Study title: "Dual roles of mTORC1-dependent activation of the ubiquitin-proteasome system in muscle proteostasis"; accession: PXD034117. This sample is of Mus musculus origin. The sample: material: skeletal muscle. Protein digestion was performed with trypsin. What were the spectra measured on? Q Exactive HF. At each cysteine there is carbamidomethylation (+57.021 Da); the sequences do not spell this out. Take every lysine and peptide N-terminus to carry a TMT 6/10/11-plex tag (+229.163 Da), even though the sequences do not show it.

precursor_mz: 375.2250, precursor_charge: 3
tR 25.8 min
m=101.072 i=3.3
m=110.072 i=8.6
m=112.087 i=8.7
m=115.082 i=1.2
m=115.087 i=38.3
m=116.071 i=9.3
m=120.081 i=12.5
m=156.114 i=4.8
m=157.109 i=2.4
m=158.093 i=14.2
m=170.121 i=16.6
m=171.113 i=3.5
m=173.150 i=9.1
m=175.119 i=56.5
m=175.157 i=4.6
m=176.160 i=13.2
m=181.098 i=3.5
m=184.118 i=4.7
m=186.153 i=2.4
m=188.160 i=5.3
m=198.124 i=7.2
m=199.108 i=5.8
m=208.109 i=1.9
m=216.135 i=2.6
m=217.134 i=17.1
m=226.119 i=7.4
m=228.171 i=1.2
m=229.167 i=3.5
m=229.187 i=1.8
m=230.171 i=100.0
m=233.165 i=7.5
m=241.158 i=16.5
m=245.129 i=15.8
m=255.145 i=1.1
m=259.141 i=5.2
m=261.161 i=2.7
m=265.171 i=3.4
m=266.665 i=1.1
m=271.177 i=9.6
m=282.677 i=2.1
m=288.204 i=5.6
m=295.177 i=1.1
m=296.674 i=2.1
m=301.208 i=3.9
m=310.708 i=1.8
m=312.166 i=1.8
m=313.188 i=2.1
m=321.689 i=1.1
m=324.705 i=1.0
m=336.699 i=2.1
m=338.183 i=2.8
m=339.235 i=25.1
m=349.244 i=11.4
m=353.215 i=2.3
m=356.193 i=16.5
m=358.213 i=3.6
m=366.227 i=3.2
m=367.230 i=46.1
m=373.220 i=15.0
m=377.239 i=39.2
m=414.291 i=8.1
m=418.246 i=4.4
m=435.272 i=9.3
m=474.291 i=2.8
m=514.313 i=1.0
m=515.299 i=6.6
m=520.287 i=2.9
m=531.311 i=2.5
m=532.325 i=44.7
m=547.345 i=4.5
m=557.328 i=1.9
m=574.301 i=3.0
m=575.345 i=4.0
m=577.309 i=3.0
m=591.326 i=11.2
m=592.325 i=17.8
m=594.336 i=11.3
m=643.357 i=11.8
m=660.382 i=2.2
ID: HPQPFLR - high
Modified residues: only the fixed ones
Theoretical neutral mass: 1122.6501 Da
Precursor error: +2.7 ppm
Cleavages seen: 6 of 6
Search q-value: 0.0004
Source protein: Bifunctional glutamate/proline--tRNA ligase (Eprs1, Q8CGC7)
Residues: 1157-1163
Organism: Mus musculus
Precursor neutral mass: 1122.653 Da
Residues whose order the peaks leave open: none
Labelled peaks: imm. Q at 101.072; imm. H at 110.072; imm. R-17 at 112.087; imm. F at 120.081; y1-18 at 157.109; y1-17 at 158.093; y1 at 175.119; b1(2+) at 184.118; tag ion at 230.171; y4(2+) at 266.665; y2-17 at 271.177; y2 at 288.204; b3(2+) at 296.674; a1 at 339.235; int(PFL) at 358.213; b1 at 367.230; y3-17 at 418.246; y3 at 435.272; y4-18 at 514.313; y4-17 at 515.299; y4 at 532.325; y5-17 at 643.357; y5 at 660.382